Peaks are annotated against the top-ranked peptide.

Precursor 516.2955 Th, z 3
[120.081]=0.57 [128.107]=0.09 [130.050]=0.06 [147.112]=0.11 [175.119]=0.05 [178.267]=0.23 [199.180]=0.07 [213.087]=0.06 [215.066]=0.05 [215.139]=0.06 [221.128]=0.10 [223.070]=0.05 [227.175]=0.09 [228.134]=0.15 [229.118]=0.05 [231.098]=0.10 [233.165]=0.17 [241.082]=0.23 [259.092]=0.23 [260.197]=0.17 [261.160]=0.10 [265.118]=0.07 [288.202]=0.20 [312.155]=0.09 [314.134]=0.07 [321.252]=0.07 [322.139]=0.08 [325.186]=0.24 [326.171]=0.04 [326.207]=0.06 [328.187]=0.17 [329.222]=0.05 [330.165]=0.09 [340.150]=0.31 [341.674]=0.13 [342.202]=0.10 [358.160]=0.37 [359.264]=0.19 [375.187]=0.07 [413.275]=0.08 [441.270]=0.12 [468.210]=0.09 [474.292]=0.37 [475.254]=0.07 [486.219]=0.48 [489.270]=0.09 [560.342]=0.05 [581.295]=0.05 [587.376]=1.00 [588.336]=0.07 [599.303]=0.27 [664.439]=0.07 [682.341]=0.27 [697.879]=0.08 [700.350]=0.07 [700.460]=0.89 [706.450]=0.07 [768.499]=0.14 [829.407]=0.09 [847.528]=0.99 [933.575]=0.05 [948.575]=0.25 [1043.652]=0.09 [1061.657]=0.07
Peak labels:
147.112,y1+ +K
260.197,y2+ +L
359.264,y3+ +V
474.292,y4+ +D
587.376,y5+ +I
700.460,y6+ +L
847.528,y7+ +F
948.575,y8+ +T
1061.657,y9+ +L
259.092,b2+ +[Acetyl]-DT
358.160,b3+ +V
486.219,b4+ +Q
599.303,b5+ +L
700.350,b6+ +T
1043.652,y9-H2O+
241.082,b2-H2O+
340.150,b3-H2O+
468.210,b4-H2O+
581.295,b5-H2O+
682.341,b6-H2O+
829.407,b7-H2O+
130.050,a1+
231.098,a2+
330.165,a3+
199.180,internal-LI-CO
215.139,internal-LT
227.175,internal-LI
228.134,internal-VQ
229.118,internal-ID
233.165,internal-FL-CO
261.160,internal-FL
328.187,internal-IDV
342.202,internal-LID
441.270,internal-LIDV
489.270,internal-FLID
120.081,immonium F
Best match: [Acetyl]-DTVQLTFLIDVLK, probability 0.85
Modified residues: acetylation on the N-terminus; Elemental formula: C72H119N15O22; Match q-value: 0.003; Organism: Saccharomyces cerevisiae; Order taken from the database: D1-T2

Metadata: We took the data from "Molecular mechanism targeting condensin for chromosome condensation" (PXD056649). Source species: Saccharomyces cerevisiae. The sample: material: recombinant Sgo1 (350-590) with Ycg1 (6-932, delta 499-555)-Brn1 (384-529); treatment: BS3 crosslinking; extract: gel band, trypsin digest. enzyme=trypsin. For these measurements the instrument was Orbitrap Fusion Lumos.